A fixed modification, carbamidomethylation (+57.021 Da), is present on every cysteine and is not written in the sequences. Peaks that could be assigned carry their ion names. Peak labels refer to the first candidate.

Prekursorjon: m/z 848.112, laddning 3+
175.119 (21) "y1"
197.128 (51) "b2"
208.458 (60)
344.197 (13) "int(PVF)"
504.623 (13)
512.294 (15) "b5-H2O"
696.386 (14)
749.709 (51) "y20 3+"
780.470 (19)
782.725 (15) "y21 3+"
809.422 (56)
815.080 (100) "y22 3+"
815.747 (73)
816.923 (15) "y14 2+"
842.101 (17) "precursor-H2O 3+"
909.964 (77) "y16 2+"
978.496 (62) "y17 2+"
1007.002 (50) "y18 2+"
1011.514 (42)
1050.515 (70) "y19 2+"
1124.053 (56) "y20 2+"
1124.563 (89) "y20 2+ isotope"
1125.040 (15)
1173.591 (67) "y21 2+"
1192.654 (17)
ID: VPVFSGHSVSVNAEFERPLSVER
Confidence: fairly confident
Calculated mass: 2541.2976 Da; Matched intensity: 71%; Cleavages seen: 9 of 22; Species: Amycolatopsis mediterranei; Measured neutral mass: 2541.314 Da; Order not shown by the fragments: S8-V9, S10-E22

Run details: The sample comes from Amycolatopsis mediterranei S699. The sample: material: cells. Protease for the digest: trypsin. Measured on Q Exactive.